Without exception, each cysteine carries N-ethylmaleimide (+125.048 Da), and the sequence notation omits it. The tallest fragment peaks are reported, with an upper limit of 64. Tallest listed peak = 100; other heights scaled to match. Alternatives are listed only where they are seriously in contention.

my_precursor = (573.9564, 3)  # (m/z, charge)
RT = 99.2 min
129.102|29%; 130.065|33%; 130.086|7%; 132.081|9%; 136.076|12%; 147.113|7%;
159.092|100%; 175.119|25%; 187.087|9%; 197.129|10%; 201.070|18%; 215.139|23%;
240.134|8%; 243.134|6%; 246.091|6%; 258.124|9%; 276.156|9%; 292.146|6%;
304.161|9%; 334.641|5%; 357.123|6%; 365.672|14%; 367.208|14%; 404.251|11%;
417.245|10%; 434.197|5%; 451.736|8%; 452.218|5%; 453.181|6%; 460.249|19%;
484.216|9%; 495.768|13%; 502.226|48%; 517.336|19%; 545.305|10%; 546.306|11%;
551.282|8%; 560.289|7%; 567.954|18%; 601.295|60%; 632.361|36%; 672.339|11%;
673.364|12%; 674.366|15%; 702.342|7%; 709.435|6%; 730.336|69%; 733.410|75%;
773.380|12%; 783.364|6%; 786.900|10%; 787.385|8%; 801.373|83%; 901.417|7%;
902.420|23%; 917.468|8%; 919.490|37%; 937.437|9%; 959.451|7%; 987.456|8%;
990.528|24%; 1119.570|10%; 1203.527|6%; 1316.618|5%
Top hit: RDETVEAWTDLKEK 99%
Mods: none
Molecular formula: C74H118N20O27
Intensity explained: 71%
Bonds covered: 10 of 13
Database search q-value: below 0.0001
From protein: Karst, isoform E (kst, A8JNJ6)
Protein positions: 3439-3452
Residues whose order the peaks leave open: R1-T4
Peaks accounted for: y1-H2O (129.102); y1-NH3 (130.086); y1 (147.113); imm W (159.092); AW internal (258.124); y2 (276.156); b5-H2O 2+ (292.146); b6 2+ (365.672); y6 2+ (367.208); y3 (404.251); y7-NH3 2+ (451.736); y7 2+ (460.249); b4-H2O (484.216); y8 2+ (495.768); b4 (502.226); y4 (517.336); y9-H2O 2+ (551.282); y9 2+ (560.289); parent-H2O 3+ (567.954); b5 (601.295); y5 (632.361); a6 (702.342); b6 (730.336); y6 (733.410); y13-H2O 2+ (773.380); b7-H2O (783.364); b13 2+ (787.385); b7 (801.373); y7 (919.490); b8 (987.456); y8 (990.528); y9 (1119.570); b10 (1203.527); b11 (1316.618)

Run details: organism=Drosophila melanogaster. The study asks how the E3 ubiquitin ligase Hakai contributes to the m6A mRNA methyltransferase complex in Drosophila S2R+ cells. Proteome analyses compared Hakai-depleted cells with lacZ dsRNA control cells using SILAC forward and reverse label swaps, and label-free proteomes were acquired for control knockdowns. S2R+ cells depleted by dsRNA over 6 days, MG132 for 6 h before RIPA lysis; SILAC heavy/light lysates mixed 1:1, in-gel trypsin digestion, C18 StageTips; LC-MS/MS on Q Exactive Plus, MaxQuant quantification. Recorded for this sample: strain: S2R+; material: cells; genotype: control knockdown (lacZ dsRNA). Protein cleavage by trypsin. The instrument in this experiment was Q Exactive Plus; ions were fragmented by HCD.